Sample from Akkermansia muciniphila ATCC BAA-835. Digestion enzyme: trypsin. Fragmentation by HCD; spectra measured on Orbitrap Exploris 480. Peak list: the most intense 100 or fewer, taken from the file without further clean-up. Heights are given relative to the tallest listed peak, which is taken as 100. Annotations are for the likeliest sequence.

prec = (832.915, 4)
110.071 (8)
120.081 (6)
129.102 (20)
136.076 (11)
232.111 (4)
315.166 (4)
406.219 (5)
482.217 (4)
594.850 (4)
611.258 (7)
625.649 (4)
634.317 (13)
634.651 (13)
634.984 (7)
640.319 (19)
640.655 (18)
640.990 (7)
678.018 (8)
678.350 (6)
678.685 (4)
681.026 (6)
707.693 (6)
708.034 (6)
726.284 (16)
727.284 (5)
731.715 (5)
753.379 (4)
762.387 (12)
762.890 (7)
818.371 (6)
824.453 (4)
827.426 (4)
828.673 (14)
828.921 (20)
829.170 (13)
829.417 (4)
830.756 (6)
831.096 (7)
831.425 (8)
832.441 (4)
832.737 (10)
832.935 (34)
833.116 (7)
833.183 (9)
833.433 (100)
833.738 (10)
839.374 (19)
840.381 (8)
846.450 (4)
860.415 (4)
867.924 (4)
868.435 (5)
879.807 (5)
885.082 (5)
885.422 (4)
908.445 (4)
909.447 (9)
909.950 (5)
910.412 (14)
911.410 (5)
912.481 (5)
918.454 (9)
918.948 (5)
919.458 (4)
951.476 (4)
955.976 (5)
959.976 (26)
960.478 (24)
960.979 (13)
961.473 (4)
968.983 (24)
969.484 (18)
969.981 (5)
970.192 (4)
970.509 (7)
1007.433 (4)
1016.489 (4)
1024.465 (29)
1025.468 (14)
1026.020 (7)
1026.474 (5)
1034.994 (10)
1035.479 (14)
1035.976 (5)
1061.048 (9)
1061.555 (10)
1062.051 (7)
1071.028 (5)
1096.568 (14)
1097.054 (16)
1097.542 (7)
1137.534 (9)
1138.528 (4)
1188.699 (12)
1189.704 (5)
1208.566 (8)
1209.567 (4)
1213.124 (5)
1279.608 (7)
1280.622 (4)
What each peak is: 482.22 = y4, 611.26 = y5 +E, 726.28 = y6 +D, 839.37 = y7 +L, 910.41 = y8 +A, 1024.47 = y9 +N, 1137.53 = y10 +L, 1208.57 = y11 +A, 1279.61 = y12 +A, 640.32 = y12(2+), 762.39 = b14(2+), 867.92 = b17(2+) +PGG, 918.45 = b18(2+) +T, 968.98 = b19(2+) +T, 1061.05 = b21(2+) +IA, 707.69 = b21(3+), 1096.57 = b22(2+) +A, 830.76 = b25(3+) +LNA, 1007.43 = y9-NH3, 406.22 = b4-H2O, 634.32 = b6-H2O, 753.38 = b14-H2O(2+), 909.45 = b18-H2O(2+), 959.98 = b19-H2O(2+), 828.67 = parent-NH3(4+), 110.07 = imm(H), 120.08 = imm(F), 708.03 = b21(3+) iso1, 727.28 = y6 iso1, 762.89 = b14(2+) iso1, 828.92 = parent-NH3(4+) iso1, 829.17 = parent-NH3(4+) iso2, 829.42 = parent-NH3(4+) iso3, 831.10 = b25(3+) iso1, 831.43 = b25(3+) iso2, 840.38 = y7 iso1, 909.95 = b18-H2O(2+) iso1, 911.41 = y8 iso1, 918.95 = b18(2+) iso1, 919.46 = b18(2+) iso2, 960.48 = b19-H2O(2+) iso1, 960.98 = b19-H2O(2+) iso2, 961.47 = b19-H2O(2+) iso3, 969.48 = b19(2+) iso1, 969.98 = b19(2+) iso2, 1025.47 = y9 iso1, 1026.47 = y9 iso2, 1061.56 = b21(2+) iso1, 1062.05 = b21(2+) iso2, 1138.53 = y10 iso1, 1209.57 = y11 iso1, 1280.62 = y12 iso1
Proposed sequence: TGKHPMALRDEVTSPGGTTIAALNALDECGFR
Certainty: fairly high, 90%
Next best: none in contention
Formula: C141H230N42O47S2
Share of listed intensity explained: 53%
From protein: Pyrroline-5-carboxylate reductase (proC, B2UP30)
Taxon: Akkermansia muciniphila
Residues whose order the peaks leave open: T1-S14, P15-G17, C29-R32